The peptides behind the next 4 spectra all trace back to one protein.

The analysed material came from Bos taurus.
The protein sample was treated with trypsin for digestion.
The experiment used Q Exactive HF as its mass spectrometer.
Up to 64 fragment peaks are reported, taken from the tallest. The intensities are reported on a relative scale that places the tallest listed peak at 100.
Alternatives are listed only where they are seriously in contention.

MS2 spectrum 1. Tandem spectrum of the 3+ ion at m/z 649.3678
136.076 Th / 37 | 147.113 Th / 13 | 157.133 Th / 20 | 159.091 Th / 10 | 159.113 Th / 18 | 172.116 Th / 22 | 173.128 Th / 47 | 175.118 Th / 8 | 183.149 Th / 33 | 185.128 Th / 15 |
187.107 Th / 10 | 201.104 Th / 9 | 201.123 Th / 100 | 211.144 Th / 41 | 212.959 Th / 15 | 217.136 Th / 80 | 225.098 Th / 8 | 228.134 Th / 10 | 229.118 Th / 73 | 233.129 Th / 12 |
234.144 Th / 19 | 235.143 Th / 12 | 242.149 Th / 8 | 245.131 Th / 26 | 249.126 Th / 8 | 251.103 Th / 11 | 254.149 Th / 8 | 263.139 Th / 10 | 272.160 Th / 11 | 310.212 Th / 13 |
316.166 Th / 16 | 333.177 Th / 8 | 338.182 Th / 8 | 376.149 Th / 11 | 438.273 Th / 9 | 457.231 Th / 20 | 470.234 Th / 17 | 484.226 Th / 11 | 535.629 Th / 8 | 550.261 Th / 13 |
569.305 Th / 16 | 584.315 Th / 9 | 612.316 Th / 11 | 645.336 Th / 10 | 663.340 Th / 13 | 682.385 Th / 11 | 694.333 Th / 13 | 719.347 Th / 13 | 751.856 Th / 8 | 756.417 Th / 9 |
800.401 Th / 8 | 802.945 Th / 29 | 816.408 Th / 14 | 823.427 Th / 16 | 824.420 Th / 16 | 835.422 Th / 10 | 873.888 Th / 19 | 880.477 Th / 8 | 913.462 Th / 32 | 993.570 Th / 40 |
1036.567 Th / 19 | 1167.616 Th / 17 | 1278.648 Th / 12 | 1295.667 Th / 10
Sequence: DLLPLVQC[Propionamide]PTLIVHGEK
Probability: 90%
Other candidates: none
Interpreted peaks:
136.076 Th / 37 [n/a] | 147.113 Th / 13 [y(1)] | 157.133 Th / 20 [n/a] | 159.091 Th / 10 [n/a] | 159.113 Th / 18 [n/a] | 172.116 Th / 22 [n/a] | 173.128 Th / 47 [n/a] | 175.118 Th / 8 [n/a] | 183.149 Th / 33 [n/a] | 185.128 Th / 15 [n/a] |
187.107 Th / 10 [n/a] | 201.104 Th / 9 [n/a] | 201.123 Th / 100 [a(2)] | 211.144 Th / 41 [n/a] | 212.959 Th / 15 [n/a] | 217.136 Th / 80 [n/a] | 225.098 Th / 8 [n/a] | 228.134 Th / 10 [n/a] | 229.118 Th / 73 [b(2)] | 233.129 Th / 12 [n/a] |
234.144 Th / 19 [n/a] | 235.143 Th / 12 [n/a] | 242.149 Th / 8 [n/a] | 245.131 Th / 26 [n/a] | 249.126 Th / 8 [n/a] | 251.103 Th / 11 [n/a] | 254.149 Th / 8 [n/a] | 263.139 Th / 10 [n/a] | 272.160 Th / 11 [n/a] | 310.212 Th / 13 [int(PLV)] |
316.166 Th / 16 [n/a] | 333.177 Th / 8 [y(3)] | 338.182 Th / 8 [n/a] | 376.149 Th / 11 [n/a] | 438.273 Th / 9 [int(PLVQ)] | 457.231 Th / 20 [n/a] | 470.234 Th / 17 [y(4)] | 484.226 Th / 11 [n/a] | 535.629 Th / 8 [y(14)+++] | 550.261 Th / 13 [n/a] |
569.305 Th / 16 [y(5)] | 584.315 Th / 9 [y(10)++] | 612.316 Th / 11 [int(PLVQC[Propionamide])] | 645.336 Th / 10 [n/a] | 663.340 Th / 13 [n/a] | 682.385 Th / 11 [y(6)] | 694.333 Th / 13 [n/a] | 719.347 Th / 13 [n/a] | 751.856 Th / 8 [n/a] | 756.417 Th / 9 [n/a] |
800.401 Th / 8 [n/a] | 802.945 Th / 29 [y(14)++] | 816.408 Th / 14 [n/a] | 823.427 Th / 16 [n/a] | 824.420 Th / 16 [n/a] | 835.422 Th / 10 [n/a] | 873.888 Th / 19 [n/a] | 880.477 Th / 8 [n/a] | 913.462 Th / 32 [n/a] | 993.570 Th / 40 [y(9)] |
1036.567 Th / 19 [n/a] | 1167.616 Th / 17 [y(10)] | 1278.648 Th / 12 [y(11)-NH3] | 1295.667 Th / 10 [y(11)]

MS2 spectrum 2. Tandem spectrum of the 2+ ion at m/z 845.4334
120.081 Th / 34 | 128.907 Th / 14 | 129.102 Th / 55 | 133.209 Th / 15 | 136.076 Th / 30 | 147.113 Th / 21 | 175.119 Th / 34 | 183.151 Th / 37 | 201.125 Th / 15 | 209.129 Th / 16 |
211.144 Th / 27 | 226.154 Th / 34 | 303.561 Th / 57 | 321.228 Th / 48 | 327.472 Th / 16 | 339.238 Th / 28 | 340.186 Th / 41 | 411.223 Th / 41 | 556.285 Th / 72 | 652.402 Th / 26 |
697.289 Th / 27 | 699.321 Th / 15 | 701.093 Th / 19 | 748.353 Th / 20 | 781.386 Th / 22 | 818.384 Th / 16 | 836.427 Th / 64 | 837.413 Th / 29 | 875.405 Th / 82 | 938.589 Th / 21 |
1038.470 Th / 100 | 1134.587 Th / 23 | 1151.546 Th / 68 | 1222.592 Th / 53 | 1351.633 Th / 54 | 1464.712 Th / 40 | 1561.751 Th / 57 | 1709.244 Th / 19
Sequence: KPLEALYGFDYFAR
Probability: 99%
Other candidates: none
Interpreted peaks:
120.081 Th / 34 [immonium F] | 128.907 Th / 14 [n/a] | 129.102 Th / 55 [n/a] | 133.209 Th / 15 [n/a] | 136.076 Th / 30 [immonium Y] | 147.113 Th / 21 [n/a] | 175.119 Th / 34 [y(1)] | 183.151 Th / 37 [int(PL-CO)] | 201.125 Th / 15 [n/a] | 209.129 Th / 16 [b(2)-NH3] |
211.144 Th / 27 [int(PL)] | 226.154 Th / 34 [b(2)] | 303.561 Th / 57 [n/a] | 321.228 Th / 48 [b(3)-H2O] | 327.472 Th / 16 [n/a] | 339.238 Th / 28 [b(3)] | 340.186 Th / 41 [int(PLE)] | 411.223 Th / 41 [int(PLEA)] | 556.285 Th / 72 [y(4)] | 652.402 Th / 26 [b(6)] |
697.289 Th / 27 [n/a] | 699.321 Th / 15 [n/a] | 701.093 Th / 19 [n/a] | 748.353 Th / 20 [n/a] | 781.386 Th / 22 [y(13)++] | 818.384 Th / 16 [y(6)] | 836.427 Th / 64 [precursor-H2O++] | 837.413 Th / 29 [n/a] | 875.405 Th / 82 [y(7)] | 938.589 Th / 21 [n/a] |
1038.470 Th / 100 [y(8)] | 1134.587 Th / 23 [b(10)] | 1151.546 Th / 68 [y(9)] | 1222.592 Th / 53 [y(10)] | 1351.633 Th / 54 [y(11)] | 1464.712 Th / 40 [y(12)] | 1561.751 Th / 57 [y(13)] | 1709.244 Th / 19 [n/a]

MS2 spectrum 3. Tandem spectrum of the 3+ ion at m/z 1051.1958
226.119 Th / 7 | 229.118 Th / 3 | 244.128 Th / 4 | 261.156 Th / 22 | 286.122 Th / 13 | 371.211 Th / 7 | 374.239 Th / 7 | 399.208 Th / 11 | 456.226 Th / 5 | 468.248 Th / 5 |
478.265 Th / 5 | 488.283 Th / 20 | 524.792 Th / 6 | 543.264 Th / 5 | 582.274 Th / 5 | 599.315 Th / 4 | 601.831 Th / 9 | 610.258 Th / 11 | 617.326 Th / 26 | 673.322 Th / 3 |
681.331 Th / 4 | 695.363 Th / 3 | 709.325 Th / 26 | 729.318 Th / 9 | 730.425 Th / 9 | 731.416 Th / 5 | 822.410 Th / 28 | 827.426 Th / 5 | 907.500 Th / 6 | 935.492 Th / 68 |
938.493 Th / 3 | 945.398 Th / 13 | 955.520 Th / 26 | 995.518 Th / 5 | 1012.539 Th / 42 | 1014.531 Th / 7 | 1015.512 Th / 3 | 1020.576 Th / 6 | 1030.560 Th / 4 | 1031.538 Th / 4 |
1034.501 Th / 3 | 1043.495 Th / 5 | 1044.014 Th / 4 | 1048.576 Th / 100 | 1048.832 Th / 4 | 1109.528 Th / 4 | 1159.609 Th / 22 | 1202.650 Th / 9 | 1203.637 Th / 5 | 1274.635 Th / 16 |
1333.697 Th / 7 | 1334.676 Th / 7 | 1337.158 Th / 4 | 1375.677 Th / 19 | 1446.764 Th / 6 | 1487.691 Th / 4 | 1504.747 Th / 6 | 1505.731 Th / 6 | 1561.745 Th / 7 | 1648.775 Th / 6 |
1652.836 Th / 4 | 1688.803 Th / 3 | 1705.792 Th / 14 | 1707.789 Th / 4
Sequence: TGGGEHAVLLLPGMLGSGETDFGPQIENLNK
Probability: 99%
Other candidates: none
Interpreted peaks:
226.119 Th / 7 [int(PQ)] | 229.118 Th / 3 [n/a] | 244.128 Th / 4 [y(2)-NH3] | 261.156 Th / 22 [y(2)] | 286.122 Th / 13 [int(PGM)] | 371.211 Th / 7 [n/a] | 374.239 Th / 7 [y(3)] | 399.208 Th / 11 [int(LPGM)] | 456.226 Th / 5 [int(PGMLG)] | 468.248 Th / 5 [b(10)++] |
478.265 Th / 5 [y(8)++] | 488.283 Th / 20 [y(4)] | 524.792 Th / 6 [b(11)++] | 543.264 Th / 5 [n/a] | 582.274 Th / 5 [n/a] | 599.315 Th / 4 [y(5)-H2O] | 601.831 Th / 9 [b(13)++] | 610.258 Th / 11 [b(7)] | 617.326 Th / 26 [y(5)] | 673.322 Th / 3 [n/a] |
681.331 Th / 4 [a(8)] | 695.363 Th / 3 [n/a] | 709.325 Th / 26 [b(8)] | 729.318 Th / 9 [n/a] | 730.425 Th / 9 [n/a] | 731.416 Th / 5 [n/a] | 822.410 Th / 28 [b(9)] | 827.426 Th / 5 [n/a] | 907.500 Th / 6 [a(10)] | 935.492 Th / 68 [b(10)] |
938.493 Th / 3 [y(8)-NH3] | 945.398 Th / 13 [n/a] | 955.520 Th / 26 [y(8)] | 995.518 Th / 5 [y(9)-NH3] | 1012.539 Th / 42 [y(9)] | 1014.531 Th / 7 [n/a] | 1015.512 Th / 3 [n/a] | 1020.576 Th / 6 [a(11)] | 1030.560 Th / 4 [b(11)-H2O] | 1031.538 Th / 4 [n/a] |
1034.501 Th / 3 [n/a] | 1043.495 Th / 5 [y(20)-H2O++] | 1044.014 Th / 4 [n/a] | 1048.576 Th / 100 [b(11)] | 1048.832 Th / 4 [n/a] | 1109.528 Th / 4 [n/a] | 1159.609 Th / 22 [y(10)] | 1202.650 Th / 9 [b(13)] | 1203.637 Th / 5 [n/a] | 1274.635 Th / 16 [y(11)] |
1333.697 Th / 7 [b(14)] | 1334.676 Th / 7 [n/a] | 1337.158 Th / 4 [n/a] | 1375.677 Th / 19 [y(12)] | 1446.764 Th / 6 [b(15)] | 1487.691 Th / 4 [y(13)-NH3] | 1504.747 Th / 6 [n/a] | 1505.731 Th / 6 [n/a] | 1561.745 Th / 7 [y(14)] | 1648.775 Th / 6 [y(15)] |
1652.836 Th / 4 [n/a] | 1688.803 Th / 3 [n/a] | 1705.792 Th / 14 [y(16)] | 1707.789 Th / 4 [n/a]

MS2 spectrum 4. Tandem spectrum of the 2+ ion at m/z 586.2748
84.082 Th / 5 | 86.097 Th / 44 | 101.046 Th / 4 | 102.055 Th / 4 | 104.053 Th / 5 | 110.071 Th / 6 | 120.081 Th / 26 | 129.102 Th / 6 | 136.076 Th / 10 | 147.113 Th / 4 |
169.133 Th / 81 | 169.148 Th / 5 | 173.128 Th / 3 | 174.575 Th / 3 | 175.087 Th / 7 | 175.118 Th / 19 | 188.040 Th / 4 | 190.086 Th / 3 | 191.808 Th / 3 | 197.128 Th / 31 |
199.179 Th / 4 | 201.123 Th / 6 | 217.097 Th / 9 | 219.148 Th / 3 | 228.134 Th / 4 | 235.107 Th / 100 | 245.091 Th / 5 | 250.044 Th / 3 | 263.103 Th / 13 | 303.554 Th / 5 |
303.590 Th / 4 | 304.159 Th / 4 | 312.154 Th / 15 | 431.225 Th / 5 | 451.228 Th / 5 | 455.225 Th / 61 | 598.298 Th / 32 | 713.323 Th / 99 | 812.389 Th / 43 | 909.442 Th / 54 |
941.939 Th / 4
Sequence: DFPVDFFER
Probability: 99%
Other candidates: none
Interpreted peaks:
84.082 Th / 5 [n/a] | 86.097 Th / 44 [n/a] | 101.046 Th / 4 [n/a] | 102.055 Th / 4 [immonium E] | 104.053 Th / 5 [n/a] | 110.071 Th / 6 [n/a] | 120.081 Th / 26 [immonium F] | 129.102 Th / 6 [n/a] | 136.076 Th / 10 [n/a] | 147.113 Th / 4 [n/a] |
169.133 Th / 81 [int(PV-CO)] | 169.148 Th / 5 [n/a] | 173.128 Th / 3 [n/a] | 174.575 Th / 3 [n/a] | 175.087 Th / 7 [n/a] | 175.118 Th / 19 [y(1)] | 188.040 Th / 4 [n/a] | 190.086 Th / 3 [n/a] | 191.808 Th / 3 [n/a] | 197.128 Th / 31 [int(PV)] |
199.179 Th / 4 [n/a] | 201.123 Th / 6 [n/a] | 217.097 Th / 9 [n/a] | 219.148 Th / 3 [n/a] | 228.134 Th / 4 [n/a] | 235.107 Th / 100 [a(2)] | 245.091 Th / 5 [b(2)-H2O] | 250.044 Th / 3 [n/a] | 263.103 Th / 13 [b(2)] | 303.554 Th / 5 [n/a] |
303.590 Th / 4 [n/a] | 304.159 Th / 4 [y(2)] | 312.154 Th / 15 [int(PVD)] | 431.225 Th / 5 [n/a] | 451.228 Th / 5 [y(3)] | 455.225 Th / 61 [y(7)++] | 598.298 Th / 32 [y(4)] | 713.323 Th / 99 [y(5)] | 812.389 Th / 43 [y(6)] | 909.442 Th / 54 [y(7)] |
941.939 Th / 4 [n/a]

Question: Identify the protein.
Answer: Biphenyl hydrolase like (BPHL, F1MFG7).

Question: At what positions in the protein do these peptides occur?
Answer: TGGGEHAVLLLPGMLGSGETDFGPQIENLNK (68-98), DFPVDFFER (120-128), KPLEALYGFDYFAR (203-216), DLLPLVQCPTLIVHGEK (239-255).

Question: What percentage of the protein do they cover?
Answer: 71 of the 303 residues, or 23%.